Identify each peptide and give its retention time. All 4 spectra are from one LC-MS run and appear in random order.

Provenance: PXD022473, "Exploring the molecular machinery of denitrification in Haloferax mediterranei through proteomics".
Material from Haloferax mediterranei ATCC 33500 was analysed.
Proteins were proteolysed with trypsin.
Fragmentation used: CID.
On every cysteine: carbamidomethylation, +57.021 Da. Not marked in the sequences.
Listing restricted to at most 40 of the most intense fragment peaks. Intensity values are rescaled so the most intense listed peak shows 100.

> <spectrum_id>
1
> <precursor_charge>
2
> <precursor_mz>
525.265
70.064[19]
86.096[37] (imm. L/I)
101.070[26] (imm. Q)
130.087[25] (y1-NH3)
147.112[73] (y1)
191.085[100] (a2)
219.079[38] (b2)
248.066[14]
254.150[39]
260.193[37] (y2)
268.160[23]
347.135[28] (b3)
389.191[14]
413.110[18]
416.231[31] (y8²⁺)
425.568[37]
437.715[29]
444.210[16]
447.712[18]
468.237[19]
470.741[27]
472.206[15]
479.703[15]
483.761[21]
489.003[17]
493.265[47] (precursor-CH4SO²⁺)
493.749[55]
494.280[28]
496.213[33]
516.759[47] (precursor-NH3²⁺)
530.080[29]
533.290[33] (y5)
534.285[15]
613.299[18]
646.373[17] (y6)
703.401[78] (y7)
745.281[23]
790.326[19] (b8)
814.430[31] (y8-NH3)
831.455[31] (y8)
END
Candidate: M(+15.99)AQGLSADIK
Confidence: 90%
Retention time: 31.4 min

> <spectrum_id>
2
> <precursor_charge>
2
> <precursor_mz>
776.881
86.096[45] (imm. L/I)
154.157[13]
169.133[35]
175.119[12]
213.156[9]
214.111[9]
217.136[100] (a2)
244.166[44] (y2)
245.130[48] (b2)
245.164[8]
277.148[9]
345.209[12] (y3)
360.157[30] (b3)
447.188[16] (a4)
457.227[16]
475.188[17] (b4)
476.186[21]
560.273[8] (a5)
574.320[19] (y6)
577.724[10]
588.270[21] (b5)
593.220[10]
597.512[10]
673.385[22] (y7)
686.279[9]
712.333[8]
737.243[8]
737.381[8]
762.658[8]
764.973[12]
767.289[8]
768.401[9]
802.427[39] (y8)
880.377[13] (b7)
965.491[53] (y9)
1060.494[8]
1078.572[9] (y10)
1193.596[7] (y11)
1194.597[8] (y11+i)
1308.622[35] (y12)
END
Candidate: IMDDIYEVTGATPK
Confidence: 99%
Retention time: 64.6 min

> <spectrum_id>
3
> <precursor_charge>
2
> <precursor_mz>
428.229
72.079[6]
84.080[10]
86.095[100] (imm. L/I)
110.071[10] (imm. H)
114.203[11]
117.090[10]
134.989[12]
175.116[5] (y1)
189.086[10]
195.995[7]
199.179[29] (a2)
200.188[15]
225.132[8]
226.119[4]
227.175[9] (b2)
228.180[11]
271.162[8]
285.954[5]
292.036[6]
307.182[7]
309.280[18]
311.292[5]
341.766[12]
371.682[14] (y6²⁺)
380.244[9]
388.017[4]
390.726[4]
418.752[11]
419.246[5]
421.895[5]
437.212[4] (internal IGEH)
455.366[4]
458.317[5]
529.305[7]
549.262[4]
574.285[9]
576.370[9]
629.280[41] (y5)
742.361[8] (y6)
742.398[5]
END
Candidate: LIGEHMR
Confidence: 90%
Retention time: 20.8 min

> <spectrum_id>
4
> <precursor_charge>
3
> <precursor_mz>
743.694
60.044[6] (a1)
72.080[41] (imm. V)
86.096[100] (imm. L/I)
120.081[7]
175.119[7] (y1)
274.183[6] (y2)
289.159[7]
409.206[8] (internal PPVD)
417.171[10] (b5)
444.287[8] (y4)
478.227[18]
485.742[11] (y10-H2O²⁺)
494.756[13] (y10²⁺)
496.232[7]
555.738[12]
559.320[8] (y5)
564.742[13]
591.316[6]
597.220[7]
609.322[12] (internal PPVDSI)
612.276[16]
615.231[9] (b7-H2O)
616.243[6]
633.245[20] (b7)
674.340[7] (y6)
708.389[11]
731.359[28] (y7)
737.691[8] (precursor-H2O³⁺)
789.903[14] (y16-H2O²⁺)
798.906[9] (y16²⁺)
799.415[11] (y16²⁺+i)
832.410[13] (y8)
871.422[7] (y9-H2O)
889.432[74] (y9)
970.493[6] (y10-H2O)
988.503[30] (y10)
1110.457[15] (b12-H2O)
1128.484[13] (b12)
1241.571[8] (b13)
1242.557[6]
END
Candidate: SGSGQSEPPVDSIVGTGDDGIVR
Confidence: 99%
Retention time: 66.1 min